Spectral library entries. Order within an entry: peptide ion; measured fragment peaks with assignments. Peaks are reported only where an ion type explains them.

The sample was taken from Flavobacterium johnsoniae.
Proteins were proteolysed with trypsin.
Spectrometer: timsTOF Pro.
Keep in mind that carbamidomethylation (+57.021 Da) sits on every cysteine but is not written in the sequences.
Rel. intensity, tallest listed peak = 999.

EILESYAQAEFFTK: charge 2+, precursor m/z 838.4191
243.134	369	b_2+
338.207	309	b_3-H2O+
356.220	198	b_3+
395.230	208	y_3+
457.265	162	a_4+
485.255	303	b_4+
542.301	613	y_4+
671.332	149	y_5+
717.355	999	y_12++
742.383	496	y_6+
806.379	202	b_7+
870.438	381	y_7+
941.470	966	y_8+
1104.530	809	y_9+
1191.569	884	y_10+
Probability correct: 99%

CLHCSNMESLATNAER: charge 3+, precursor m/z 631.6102
287.136	73	y_2-NH3+
489.244	126	y_4+
516.689	223	b_8++
551.699	66	b_9-NH3++
560.197	153	b_9++
573.263	69	y_5-NH3+
590.291	624	y_5+
625.941	154	parent-NH3+++
643.319	77	y_6-H2O+
644.298	151	y_6-NH3+
658.247	56	b_5+
661.323	999	y_6+
702.788	77	b_12++
744.289	48	a_6+
772.289	308	b_6+
861.444	436	y_8+
885.324	128	b_7-H2O+
903.339	243	b_7+
1032.364	107	b_8+
1101.390	467	b_9-H2O+
1119.390	84	b_9+
Probability correct: 99%